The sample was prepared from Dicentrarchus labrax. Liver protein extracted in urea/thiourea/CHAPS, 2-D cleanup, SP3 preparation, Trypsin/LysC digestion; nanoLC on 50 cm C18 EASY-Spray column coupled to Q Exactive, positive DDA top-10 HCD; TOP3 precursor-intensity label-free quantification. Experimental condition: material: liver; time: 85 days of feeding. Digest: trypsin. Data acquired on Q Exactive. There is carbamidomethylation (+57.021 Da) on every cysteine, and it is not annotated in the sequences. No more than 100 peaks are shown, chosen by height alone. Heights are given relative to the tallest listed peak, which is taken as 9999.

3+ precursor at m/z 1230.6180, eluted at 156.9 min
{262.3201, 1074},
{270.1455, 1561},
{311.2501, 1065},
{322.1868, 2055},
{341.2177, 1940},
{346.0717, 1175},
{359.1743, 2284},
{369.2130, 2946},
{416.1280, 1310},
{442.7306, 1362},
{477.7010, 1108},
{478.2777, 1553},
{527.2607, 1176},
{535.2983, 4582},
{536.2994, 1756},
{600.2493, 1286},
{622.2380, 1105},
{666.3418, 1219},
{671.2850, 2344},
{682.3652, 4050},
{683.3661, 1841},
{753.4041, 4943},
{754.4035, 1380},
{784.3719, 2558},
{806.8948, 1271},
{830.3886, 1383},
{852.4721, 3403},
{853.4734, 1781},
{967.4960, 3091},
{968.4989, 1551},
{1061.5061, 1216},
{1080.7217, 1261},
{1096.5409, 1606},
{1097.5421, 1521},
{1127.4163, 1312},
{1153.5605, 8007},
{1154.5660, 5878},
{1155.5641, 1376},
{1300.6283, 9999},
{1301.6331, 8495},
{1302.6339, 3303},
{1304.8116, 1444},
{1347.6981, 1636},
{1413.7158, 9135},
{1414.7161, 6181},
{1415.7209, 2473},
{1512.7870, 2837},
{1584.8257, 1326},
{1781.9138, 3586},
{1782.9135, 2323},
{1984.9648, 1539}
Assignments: 322.1868 y2, 478.2777 y4, 535.2983 y5, 682.3652 y6, 753.4041 y7, 852.4721 y8, 967.4960 y9, 1096.5409 y10, 1153.5605 y11, 1300.6283 y12, 1413.7158 y13, 1512.7870 y14, 1781.9138 y17, 359.1743 b3, 1061.5061 b10-H2O, 270.1455 internal-PTA, 369.2130 internal-PTAV, 536.2994 y5 M+1, 683.3661 y6 M+1, 754.4035 y7 M+1, 853.4734 y8 M+1, 968.4989 y9 M+1, 1097.5421 y10 M+1, 1154.5660 y11 M+1, 1155.5641 y11 M+2, 1301.6331 y12 M+1, 1302.6339 y12 M+2, 1414.7161 y13 M+1, 1415.7209 y13 M+2, 1782.9135 y17 M+1
Best hit: MNLFQSVTSALDNTLASDPTAVIFGEDVAFGGVFR (confidence 0.90)
Modified residues: none; Formula: C165H253N41O53S; Monoisotopic mass: 3688.8083 Da; Precursor error: +6.5 ppm; Bond coverage: 14 of 34; From protein: 2-oxoisovalerate dehydrogenase subunit beta, mitochondrial (bckdhb, A0A8C4E114); Species: Dicentrarchus labrax